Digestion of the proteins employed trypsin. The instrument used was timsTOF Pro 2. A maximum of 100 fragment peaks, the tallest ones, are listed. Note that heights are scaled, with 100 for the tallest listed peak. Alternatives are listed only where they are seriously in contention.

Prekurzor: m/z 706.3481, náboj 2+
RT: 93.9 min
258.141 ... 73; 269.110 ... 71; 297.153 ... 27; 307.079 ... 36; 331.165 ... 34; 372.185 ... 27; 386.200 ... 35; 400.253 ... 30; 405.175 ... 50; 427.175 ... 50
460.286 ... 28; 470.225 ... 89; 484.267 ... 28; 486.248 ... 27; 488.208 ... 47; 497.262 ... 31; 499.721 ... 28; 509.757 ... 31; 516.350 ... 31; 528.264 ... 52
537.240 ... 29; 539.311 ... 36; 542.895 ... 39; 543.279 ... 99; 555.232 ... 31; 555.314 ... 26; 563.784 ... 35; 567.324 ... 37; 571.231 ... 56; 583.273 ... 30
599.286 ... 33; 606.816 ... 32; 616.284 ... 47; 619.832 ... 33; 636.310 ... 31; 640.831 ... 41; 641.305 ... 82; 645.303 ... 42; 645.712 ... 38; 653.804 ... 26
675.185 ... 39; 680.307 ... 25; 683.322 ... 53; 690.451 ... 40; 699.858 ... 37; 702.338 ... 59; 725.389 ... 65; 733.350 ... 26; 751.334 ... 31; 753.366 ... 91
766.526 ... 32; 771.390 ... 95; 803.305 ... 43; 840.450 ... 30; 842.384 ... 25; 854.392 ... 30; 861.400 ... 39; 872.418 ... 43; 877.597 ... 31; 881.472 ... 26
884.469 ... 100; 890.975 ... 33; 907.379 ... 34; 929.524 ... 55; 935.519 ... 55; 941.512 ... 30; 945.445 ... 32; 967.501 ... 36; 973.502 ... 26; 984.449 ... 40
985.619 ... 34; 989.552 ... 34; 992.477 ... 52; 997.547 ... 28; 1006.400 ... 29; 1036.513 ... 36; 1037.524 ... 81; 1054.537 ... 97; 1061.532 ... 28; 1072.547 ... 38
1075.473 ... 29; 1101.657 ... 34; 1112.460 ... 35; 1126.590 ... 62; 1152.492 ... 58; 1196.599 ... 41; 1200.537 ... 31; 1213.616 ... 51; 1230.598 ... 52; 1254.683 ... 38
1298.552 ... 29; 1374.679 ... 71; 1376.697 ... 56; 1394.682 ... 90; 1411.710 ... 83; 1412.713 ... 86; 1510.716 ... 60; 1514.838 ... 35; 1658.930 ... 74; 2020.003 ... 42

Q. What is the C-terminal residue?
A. Tyrosine (Y).

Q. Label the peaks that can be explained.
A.
y2: 269.110
y4: 427.175
b6: 543.279
y6: 641.305
b8-H2O: 753.366
b8: 771.390
b9: 884.469
b10-H2O: 967.501
y9: 984.449
b11-H2O: 1054.537
b11: 1072.547
b13: 1230.598

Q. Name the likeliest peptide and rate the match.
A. LGISGDIDLTSASY (99%)

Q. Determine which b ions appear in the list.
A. b6, b8, b9, b11 and b13.

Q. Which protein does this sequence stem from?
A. Galectin-3 (LGALS3, P17931), residues 234 to 247.

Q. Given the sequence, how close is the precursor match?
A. A theoretical m/z of 706.3512 puts the error at -4.4 ppm.